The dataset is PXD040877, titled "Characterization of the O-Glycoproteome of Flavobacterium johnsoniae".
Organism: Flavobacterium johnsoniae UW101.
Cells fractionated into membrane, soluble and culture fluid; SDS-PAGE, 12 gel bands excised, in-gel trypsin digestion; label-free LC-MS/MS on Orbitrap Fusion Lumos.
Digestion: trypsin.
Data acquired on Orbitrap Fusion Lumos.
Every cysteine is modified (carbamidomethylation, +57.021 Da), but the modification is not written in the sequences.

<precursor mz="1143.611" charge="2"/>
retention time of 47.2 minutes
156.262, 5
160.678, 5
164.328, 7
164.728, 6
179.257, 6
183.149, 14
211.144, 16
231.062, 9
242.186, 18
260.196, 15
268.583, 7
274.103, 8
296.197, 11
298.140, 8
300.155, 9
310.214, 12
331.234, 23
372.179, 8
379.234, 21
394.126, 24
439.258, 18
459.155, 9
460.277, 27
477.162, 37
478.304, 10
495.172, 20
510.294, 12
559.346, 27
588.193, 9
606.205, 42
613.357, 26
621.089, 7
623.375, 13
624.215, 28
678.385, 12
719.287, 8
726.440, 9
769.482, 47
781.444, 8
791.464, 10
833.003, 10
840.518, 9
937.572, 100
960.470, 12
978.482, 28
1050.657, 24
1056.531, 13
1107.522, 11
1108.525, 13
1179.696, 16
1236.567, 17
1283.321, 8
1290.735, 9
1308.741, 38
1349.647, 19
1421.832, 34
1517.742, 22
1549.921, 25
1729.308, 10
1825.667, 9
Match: DDYTEIKLEELPAPIVEALK (99%)
Modifications: none | Chemical formula: C104H168N22O35 | Calculated mass: 2285.2042 Da | Bond coverage: 16 of 19 | Organism: Flavobacterium johnsoniae | Measured neutral mass: 2285.207 Da | Order not fixed by the main ion series: P14-I15, L19-K20
Explained peaks: 937.572 y9+, 769.482 y7+, 606.205 b5-H2O+, 1308.741 y12+, 477.162 b4-H2O+, 1421.832 y13+, 978.482 b8+, 624.215 b5+, 559.346 y5+, 460.277 y4+, 1549.921 y14+, 394.126 b3+, 1050.657 y10+, 331.234 y3+, 1517.742 b13+, 379.234 int. LPAP, 495.172 b4+, 1349.647 b11+, 242.186 y2-H2O+, 439.258 int. PIVE, 1236.567 b10+, 211.144 int. LP, 1179.696 y11+, 260.196 y2+, 183.149 int. LP-CO, 1108.525 b9+ 13C, 623.375 int. PIVEAL, 960.470 b8-H2O+, 510.294 int. PIVEA, 310.214 int. PIV, 1107.522 b9+, 478.304 int. PAPIV, 840.518 y8+, 231.062 b2+, 1290.735 y12-H2O+, 300.155 int. VEA, 372.179 int. LEE, 719.287 b6-H2O+